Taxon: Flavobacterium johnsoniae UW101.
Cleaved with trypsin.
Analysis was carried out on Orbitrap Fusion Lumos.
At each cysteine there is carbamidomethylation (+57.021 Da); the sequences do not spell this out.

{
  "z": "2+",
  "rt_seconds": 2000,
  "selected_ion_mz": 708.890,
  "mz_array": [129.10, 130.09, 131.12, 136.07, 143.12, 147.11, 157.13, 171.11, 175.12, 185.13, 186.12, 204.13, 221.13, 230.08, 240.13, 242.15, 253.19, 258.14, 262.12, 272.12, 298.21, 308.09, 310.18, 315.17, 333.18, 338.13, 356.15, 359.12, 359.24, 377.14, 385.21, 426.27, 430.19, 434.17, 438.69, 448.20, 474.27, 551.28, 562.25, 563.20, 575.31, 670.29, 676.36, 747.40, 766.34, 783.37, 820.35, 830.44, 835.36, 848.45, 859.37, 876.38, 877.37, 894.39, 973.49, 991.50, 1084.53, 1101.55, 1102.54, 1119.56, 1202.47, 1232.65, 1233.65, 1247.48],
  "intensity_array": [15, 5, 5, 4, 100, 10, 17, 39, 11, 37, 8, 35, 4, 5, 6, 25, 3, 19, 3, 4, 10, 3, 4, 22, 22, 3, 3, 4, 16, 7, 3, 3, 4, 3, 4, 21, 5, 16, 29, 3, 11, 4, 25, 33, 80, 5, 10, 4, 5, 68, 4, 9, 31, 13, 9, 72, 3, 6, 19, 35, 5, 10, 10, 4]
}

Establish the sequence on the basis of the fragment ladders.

Precursor m/z 708.890 at 2+ works out to 1415.765 Da neutral mass.

y series, C-terminal end first, starting from the mass of water plus a proton (19.018):
y1 175.12: +156.10 = R
y3 359.24: +184.12 = a gap that may be A + L/I (this step gives no order)
y4 474.27: +115.03 = D
y5 575.31: +101.04 = T
y6 676.36: +101.05 = T
y7 747.40: +71.04 = A
y8 848.45: +101.05 = T
y9 991.50: +143.05 = E(+14.02)
y10 1119.56: +128.06 = Q
y11 1232.65: +113.09 = L/I
Step from the last y ion to MH+: 184.12 = a gap that may be A + L/I (this step gives no order)

Beginning at a proton (1.007), read the b ions from the N-terminus:
b2 185.13: +184.12 = a gap that may be A + L/I (this step gives no order)
b3 298.21: +113.08 = L/I
b4 426.27: +128.06 = Q

Together the steps give [gap 184.12]LQE(me)TATTD[gap 184.12]R, with each open stretch written as its mass. Any L could be I.

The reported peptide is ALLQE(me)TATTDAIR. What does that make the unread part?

Gap 184.12 -> AL (184.121)
Gap 184.12 -> AI (184.121)
Total: 1415.762 Da calculated, 1415.765 Da from the precursor.

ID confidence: 0.90
Explained peaks: 175.12: y1, 359.24: y3, 474.27: y4, 575.31: y5, 676.36: y6, 747.40: y7, 848.45: y8, 991.50: y9, 1119.56: y10, 1232.65: y11, 185.13: b2, 298.21: b3, 426.27: b4, 830.44: y8-H2O, 973.49: y9-H2O, 1101.55: y10-H2O, 1102.54: y10-NH3, 551.28: y10-H2O^2, 157.13: a2, 385.21: internal-LQE(me), 1233.65: y11 iso1